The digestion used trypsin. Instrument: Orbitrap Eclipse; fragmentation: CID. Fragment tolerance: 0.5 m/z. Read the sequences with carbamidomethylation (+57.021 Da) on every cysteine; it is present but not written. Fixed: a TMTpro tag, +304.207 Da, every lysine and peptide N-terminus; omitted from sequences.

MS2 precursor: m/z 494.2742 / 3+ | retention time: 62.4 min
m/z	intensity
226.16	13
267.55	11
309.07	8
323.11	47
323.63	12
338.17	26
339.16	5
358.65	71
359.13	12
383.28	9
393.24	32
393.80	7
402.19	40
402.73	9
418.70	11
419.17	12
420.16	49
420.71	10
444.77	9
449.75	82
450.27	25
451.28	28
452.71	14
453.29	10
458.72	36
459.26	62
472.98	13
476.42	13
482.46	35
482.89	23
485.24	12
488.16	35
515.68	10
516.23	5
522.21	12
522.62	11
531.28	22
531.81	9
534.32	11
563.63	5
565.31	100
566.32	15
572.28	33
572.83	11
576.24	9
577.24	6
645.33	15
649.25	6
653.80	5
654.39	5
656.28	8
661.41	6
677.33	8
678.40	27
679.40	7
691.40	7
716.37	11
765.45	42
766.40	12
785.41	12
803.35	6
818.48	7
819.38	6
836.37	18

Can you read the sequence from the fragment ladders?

The neutral mass of the precursor (m/z 494.2742, 3+) is 1479.801 Da.

Beginning at water plus a proton (19.018), read the y ions from the C-terminus:
y2 338.17: +319.15 = perhaps R + Y (order unknown)
y3 451.28: +113.11 = L/I
y4 565.31: +114.03 = N
y5 678.40: +113.09 = L/I
y6 765.45: +87.05 = S
y7 836.37: +70.92 = A
From the end of the y ladder to the whole peptide (MH+): 644.44 = residues left unassigned

b series | from N-terminus | start H+ (1.007):
b1 420.16: +419.15 = D with the terminal +304.21
b3 645.33: +225.17 = perhaps P + Q (order unknown)
b4 716.37: +71.04 = A
b5 803.35: +86.98 = S

Sequence with mass gaps: D[225.17 Da]ASLNL[319.15 Da]. Any L could be I.

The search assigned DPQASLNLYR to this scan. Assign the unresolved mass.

Gap 225.17 -> PQ (225.111)
Gap 319.15 -> YR (319.164)
The peptide's calculated mass is 1479.801 Da.

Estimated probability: 0.99
Peak identities: y3++ 226.16, y2+ 338.17, y6++ 383.28, b5-H2O++ 393.24, b5++ 402.19, y7++ 418.70, b1+ 420.16, b6-H2O++ 449.75, y3+ 451.28, b6++ 458.72, y8++ 482.89, b7++ 515.68, y9++ 531.28, y4+ 565.31, y4+ isotope 566.32, b8++ 572.28, b3+ 645.33, b9++ 653.80, y5-NH3+ 661.41, y5+ 678.40, y5+ isotope 679.40, b4+ 716.37, y6+ 765.45, y6+ isotope 766.40, b5-H2O+ 785.41, b5+ 803.35, y7-H2O+ 818.48, y7+ 836.37